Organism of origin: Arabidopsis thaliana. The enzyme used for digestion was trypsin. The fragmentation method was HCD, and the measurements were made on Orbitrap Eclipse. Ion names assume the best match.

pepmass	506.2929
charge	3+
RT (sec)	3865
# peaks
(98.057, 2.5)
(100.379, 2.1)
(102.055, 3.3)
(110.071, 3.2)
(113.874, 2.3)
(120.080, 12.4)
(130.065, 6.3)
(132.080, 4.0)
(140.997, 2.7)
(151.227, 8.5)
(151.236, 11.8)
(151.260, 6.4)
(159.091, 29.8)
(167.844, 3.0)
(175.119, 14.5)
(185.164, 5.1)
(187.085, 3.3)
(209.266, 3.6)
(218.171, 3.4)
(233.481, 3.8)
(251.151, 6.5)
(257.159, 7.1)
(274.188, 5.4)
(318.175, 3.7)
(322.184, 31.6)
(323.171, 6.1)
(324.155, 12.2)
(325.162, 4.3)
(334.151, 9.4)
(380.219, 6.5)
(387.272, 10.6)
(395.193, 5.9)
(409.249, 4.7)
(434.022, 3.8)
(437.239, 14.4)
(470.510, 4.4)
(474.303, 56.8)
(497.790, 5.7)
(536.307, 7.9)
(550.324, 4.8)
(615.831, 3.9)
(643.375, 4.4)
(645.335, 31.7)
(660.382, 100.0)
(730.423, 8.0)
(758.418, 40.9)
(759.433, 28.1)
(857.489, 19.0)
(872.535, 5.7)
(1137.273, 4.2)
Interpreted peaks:
175.119	y1
274.188	y2
387.272	y3
474.303	y4
660.382	y5
872.535	y7
251.151	b2
322.184	b3
645.335	b6
323.171	b6(2+)
758.418	b7
857.489	b8
257.159	y2-NH3
730.423	a7
324.155	PPE internal
395.193	APPE internal
437.239	PPEL internal
536.307	PPELV internal
102.055	immonium E
110.071	immonium H
159.091	immonium W
Proposed peptide: IHAPPELVWSIVR (confidence 99%)
Modified residues: none
Calculated mass: 1515.8562 Da
Share of listed intensity explained: 71%
Neutral mass: 1515.857 Da
Order taken from the database: I1-H2, P4-E6